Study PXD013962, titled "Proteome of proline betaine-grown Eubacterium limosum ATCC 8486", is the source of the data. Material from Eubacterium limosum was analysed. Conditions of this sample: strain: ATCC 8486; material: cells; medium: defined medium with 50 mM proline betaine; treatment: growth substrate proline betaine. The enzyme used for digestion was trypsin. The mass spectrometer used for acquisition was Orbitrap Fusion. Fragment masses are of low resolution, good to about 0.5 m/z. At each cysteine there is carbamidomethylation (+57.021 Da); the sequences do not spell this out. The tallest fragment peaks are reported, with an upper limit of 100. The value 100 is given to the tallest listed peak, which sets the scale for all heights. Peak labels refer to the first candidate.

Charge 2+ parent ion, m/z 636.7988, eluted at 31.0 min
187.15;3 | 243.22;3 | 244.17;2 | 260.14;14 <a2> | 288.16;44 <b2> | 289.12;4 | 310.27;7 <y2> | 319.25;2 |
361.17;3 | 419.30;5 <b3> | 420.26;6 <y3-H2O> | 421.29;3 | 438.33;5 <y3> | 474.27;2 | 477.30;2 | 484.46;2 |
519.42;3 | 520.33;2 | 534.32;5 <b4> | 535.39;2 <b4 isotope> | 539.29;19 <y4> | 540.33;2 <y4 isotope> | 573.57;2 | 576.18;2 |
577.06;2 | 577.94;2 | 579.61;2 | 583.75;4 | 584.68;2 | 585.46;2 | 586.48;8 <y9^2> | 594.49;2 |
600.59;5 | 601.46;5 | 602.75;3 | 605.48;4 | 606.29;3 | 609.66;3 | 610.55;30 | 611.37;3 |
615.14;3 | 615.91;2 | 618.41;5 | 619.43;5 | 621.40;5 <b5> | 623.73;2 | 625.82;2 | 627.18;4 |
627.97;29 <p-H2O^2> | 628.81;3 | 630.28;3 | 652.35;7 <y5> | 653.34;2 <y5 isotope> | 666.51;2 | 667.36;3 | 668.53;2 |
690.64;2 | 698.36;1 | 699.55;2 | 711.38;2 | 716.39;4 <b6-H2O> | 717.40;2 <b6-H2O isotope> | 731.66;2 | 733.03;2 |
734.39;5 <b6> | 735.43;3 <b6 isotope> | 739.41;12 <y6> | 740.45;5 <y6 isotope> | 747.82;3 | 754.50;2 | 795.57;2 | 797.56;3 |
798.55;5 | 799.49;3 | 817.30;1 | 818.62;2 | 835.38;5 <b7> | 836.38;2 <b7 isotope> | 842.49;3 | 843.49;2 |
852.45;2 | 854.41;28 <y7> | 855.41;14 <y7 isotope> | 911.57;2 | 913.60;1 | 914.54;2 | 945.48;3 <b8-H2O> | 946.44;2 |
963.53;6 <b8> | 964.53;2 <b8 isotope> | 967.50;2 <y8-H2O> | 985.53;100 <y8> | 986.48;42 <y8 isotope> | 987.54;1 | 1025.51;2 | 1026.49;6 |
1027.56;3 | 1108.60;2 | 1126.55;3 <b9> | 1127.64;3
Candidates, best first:
  TWMDSLTQYK - 99%
Modifications: none
Theoretical neutral mass: 1271.5856 Da
Precursor error: -2.0 ppm
Bonds covered: 9 of 9
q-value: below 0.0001
Protein's organism: Eubacterium limosum
Residues whose order the peaks leave open: none